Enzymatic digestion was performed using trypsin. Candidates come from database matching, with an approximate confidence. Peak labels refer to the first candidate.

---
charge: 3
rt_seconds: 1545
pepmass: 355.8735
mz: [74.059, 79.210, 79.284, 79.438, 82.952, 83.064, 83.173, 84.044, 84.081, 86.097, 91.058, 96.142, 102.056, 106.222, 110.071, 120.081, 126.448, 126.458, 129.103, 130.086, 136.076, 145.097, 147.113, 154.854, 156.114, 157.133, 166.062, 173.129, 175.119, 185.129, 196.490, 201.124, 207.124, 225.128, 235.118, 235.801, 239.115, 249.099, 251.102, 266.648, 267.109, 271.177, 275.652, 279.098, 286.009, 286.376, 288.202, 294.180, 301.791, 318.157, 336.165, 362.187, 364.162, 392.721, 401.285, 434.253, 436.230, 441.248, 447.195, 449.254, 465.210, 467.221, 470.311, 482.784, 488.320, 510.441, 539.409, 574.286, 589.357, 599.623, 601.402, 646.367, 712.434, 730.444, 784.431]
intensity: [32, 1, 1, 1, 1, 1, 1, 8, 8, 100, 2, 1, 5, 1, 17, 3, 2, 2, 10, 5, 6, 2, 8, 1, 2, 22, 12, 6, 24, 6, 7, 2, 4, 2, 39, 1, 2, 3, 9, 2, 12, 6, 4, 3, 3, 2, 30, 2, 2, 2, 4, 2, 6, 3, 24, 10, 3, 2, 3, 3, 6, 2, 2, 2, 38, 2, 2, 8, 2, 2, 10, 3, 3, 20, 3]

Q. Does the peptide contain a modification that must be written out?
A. No, there is none to report.

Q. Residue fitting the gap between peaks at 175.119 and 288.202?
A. The difference is 113.083, which corresponds to leucine or isoleucine (L/I), residue mass 113.084.

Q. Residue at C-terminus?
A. Arginine, written R.

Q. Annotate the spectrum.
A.
- 86.10: Imm-L/I
- 235.12: internal PH
- 488.32: y4
- 74.06: a1
- 288.20: y2
- 175.12: y1
- 401.29: y3
- 730.44: y6
- 110.07: Imm-H
- 267.11: internal HE
- 434.25: y7^2
- 601.40: y5
- 84.04: Imm-E-18
- 173.13: internal IS-28
- 465.21: b4
- 364.16: internal PHE
- 271.18: y2-17
- 102.06: Imm-E
- 207.12: internal PH-28
- 336.17: b3
- 447.20: b4-18
- 712.43: y6-18
- 249.10: internal HE-18
- 318.16: b3-18
- 482.78: y8^2
- 467.22: internal HEIS
- 201.12: internal IS
- 470.31: y4-18
- 239.12: internal HE-28

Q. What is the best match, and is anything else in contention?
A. TPHEISLIR
Match confidence: very high

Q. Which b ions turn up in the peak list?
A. b3 and b4.

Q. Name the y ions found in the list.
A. y1, y2, y3, y4, y5, y6, y7 and y8.

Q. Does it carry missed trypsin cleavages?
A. Count: 0.